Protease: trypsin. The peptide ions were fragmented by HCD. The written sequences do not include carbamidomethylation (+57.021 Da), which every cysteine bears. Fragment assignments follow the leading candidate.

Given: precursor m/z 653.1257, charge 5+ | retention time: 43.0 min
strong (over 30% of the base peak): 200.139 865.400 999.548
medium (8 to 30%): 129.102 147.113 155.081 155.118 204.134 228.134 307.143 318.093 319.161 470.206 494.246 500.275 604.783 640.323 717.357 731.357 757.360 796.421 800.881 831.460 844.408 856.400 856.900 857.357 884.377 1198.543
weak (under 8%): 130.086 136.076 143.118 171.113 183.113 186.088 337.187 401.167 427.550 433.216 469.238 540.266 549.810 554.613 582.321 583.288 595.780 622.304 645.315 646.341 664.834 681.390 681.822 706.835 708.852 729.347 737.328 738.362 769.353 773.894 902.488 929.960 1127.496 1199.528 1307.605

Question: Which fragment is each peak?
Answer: y1 +K 147.113 | y2 +G 204.134 | y3 +D 319.161 | y6 +DIV 646.341 | y8 +GK 831.460 | y9 +A 902.488 | y10 +P 999.548 | y10²⁺ 500.275 | y11²⁺ +V 549.810 | y13²⁺ +DD 664.834 | y17²⁺ 844.408 | b4 494.246 | b5 +Q 622.304 | b6 +D 737.328 | b7²⁺ +K 433.216 | b9²⁺ +VD 540.266 | b10²⁺ +E 604.783 | b13²⁺ +VPG 731.357 | b15³⁺ +LS 554.613 | b18³⁺ +GQS 645.315 | y1-H2O 129.102 | y1-NH3 130.086 | b10-H2O²⁺ 595.780 | SDD internal 318.093 | PAGKD internal 469.238 | PAGKDI internal 582.321

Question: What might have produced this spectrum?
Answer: RAEHQDKVDEVPGLSGQSDDVPAGKDIVDGK (very strong, 99%)

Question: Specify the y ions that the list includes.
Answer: y1, y2, y3, y6, y8, y9, y10, y11, y13 and y17.

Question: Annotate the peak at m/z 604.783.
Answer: You are looking at b10²⁺ at m/z 604.783, which corresponds to the first 10 residues (RAEHQDKVDE), charge 2+.